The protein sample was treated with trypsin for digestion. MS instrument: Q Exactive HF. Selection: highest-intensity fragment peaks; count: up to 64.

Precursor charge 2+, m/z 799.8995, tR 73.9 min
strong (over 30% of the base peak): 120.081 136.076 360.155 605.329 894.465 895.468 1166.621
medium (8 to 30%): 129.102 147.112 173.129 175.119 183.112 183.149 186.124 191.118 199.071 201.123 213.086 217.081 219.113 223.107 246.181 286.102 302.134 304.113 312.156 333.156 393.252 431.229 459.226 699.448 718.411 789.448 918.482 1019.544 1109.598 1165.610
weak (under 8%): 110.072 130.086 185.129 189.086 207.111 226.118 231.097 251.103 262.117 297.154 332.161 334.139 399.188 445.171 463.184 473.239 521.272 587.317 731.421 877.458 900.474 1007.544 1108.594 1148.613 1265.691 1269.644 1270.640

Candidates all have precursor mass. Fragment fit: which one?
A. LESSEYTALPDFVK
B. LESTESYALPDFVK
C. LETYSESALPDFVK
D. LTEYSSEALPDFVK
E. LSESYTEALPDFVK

E; LSESYTEALPDFVK. b and y ions matched: 7 for A, 7 for B, 6 for C, 7 for D and 9 for E.

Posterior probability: 99%
Interpreted peaks: [(120.08, "Imm-F"), (129.10, "y_1-H2O"), (130.09, "y_1-NH3"), (136.08, "Imm-Y"), (147.11, "y_1"), (173.13, "a_2"), (183.11, "b_2-H2O"), (185.13, "internal AL"), (189.09, "internal SE-CO"), (199.07, "internal SE-H2O"), (201.12, "b_2"), (213.09, "internal PD"), (217.08, "internal SE"), (223.11, "internal SY-CO"), (231.10, "internal TE"), (246.18, "y_2"), (251.10, "internal SY"), (286.10, "internal SES-H2O"), (302.13, "internal TEA"), (304.11, "internal SES"), (312.16, "b_3-H2O"), (360.16, "internal PDF"), (393.25, "y_3"), (399.19, "b_4-H2O"), (459.23, "internal PDFV"), (473.24, "internal LPDF"), (587.32, "y_5-H2O"), (605.33, "y_5"), (718.41, "y_6"), (789.45, "y_7"), (900.47, "y_8-H2O"), (1019.54, "y_9"), (1269.64, "y_11"), (1270.64, "y_11 13C")]